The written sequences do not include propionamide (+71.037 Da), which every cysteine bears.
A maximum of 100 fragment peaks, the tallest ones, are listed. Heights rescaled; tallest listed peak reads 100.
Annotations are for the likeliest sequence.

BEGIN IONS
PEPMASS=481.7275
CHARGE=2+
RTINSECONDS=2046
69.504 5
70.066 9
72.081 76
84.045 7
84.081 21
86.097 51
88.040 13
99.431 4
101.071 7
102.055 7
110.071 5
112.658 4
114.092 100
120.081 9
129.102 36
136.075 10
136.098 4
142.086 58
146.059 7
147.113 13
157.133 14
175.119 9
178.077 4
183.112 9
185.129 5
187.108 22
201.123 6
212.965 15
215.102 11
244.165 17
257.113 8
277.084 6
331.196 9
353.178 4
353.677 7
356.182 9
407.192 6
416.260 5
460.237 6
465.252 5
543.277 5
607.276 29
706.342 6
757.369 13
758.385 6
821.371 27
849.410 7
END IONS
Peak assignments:
m/z 147.113: y1
m/z 244.165: y2
m/z 331.196: y3
m/z 460.237: y4
m/z 607.276: y5
m/z 706.342: y6
m/z 353.677: y6^2+
m/z 821.371: y7
m/z 142.086: b1
m/z 257.113: b2
m/z 356.182: b3
m/z 129.102: y1-18
m/z 543.277: y5-64
m/z 757.369: y7-64
m/z 114.092: a1
m/z 187.108: int DV-28
m/z 215.102: int DV
m/z 277.084: int M(ox)E
m/z 70.066: immonium P
m/z 72.081: immonium V
m/z 84.045: immonium E-18
m/z 84.081: immonium K-17
m/z 88.040: immonium D
m/z 102.055: immonium E
Likeliest peptide: (ac)-VDVM(ox)ESPK
Estimated probability: 99%
Next best: none in contention
PTMs: acetylation on the N-terminus and oxidation on M4; Elemental formula: C40H67N9O16S; Mass error: -2.3 ppm; Matched intensity: 72%; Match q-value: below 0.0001; Protein match: Replication protein A 14 kDa subunit (RPA3, Q3SZ11); Position in protein: 2-9; Protein's organism: Bos taurus; Neutral mass: 961.440 Da

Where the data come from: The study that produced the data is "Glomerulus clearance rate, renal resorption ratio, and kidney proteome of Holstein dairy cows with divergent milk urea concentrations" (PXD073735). Sample: Bos taurus. Sample details: strain: German Holstein; material: kidney cortex and medulla; medium: total mixed ration, 15% crude protein. Proteolysis: trypsin. Spectra were acquired on Q Exactive HF.